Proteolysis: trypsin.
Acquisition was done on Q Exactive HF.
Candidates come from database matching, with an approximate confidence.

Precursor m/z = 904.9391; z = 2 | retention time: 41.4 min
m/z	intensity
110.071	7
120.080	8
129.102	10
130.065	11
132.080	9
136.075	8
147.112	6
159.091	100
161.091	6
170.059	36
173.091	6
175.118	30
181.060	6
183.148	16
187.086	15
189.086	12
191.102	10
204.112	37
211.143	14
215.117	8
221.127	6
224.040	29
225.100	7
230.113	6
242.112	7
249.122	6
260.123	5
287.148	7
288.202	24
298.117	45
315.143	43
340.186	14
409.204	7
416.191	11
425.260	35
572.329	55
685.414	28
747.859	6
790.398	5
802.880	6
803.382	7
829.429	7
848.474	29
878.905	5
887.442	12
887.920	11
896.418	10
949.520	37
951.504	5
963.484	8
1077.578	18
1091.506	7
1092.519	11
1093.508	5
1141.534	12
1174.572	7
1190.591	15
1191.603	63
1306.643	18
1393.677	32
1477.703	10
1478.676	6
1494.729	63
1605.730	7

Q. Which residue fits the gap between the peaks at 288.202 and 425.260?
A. Taking the difference yields 137.058, in agreement with histidine (H), residue mass 137.059.

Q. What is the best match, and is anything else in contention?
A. WQTSDNQTYIFHLR
Posterior probability: 99%
Alternatives: none close

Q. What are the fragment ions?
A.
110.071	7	Imm-H
120.080	8	Imm-F
129.102	10	?
130.065	11	?
132.080	9	?
136.075	8	Imm-Y
147.112	6	?
159.091	100	Imm-W
161.091	6	internal-TS-CO
170.059	36	?
173.091	6	?
175.118	30	y1
181.060	6	?
183.148	16	?
187.086	15	?
189.086	12	internal-TS
191.102	10	?
204.112	37	?
211.143	14	?
215.117	8	?
221.127	6	?
224.040	29	?
225.100	7	?
230.113	6	internal-QT
242.112	7	?
249.122	6	?
260.123	5	?
287.148	7	a2
288.202	24	y2
298.117	45	b2-NH3
315.143	43	b2
340.186	14	?
409.204	7	?
416.191	11	b3
425.260	35	y3
572.329	55	y4
685.414	28	y5
747.859	6	y12++
790.398	5	?
802.880	6	?
803.382	7	y13-NH3++
829.429	7	?
848.474	29	y6
878.905	5	?
887.442	12	?
887.920	11	?
896.418	10	p-NH3++
949.520	37	y7
951.504	5	?
963.484	8	?
1077.578	18	y8
1091.506	7	?
1092.519	11	?
1093.508	5	?
1141.534	12	?
1174.572	7	?
1190.591	15	?
1191.603	63	?
1306.643	18	y10
1393.677	32	y11
1477.703	10	y12-NH3
1478.676	6	?
1494.729	63	y12
1605.730	7	?

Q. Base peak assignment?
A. You are looking at Imm-W at m/z 159.091, which corresponds to the immonium ion of tryptophan.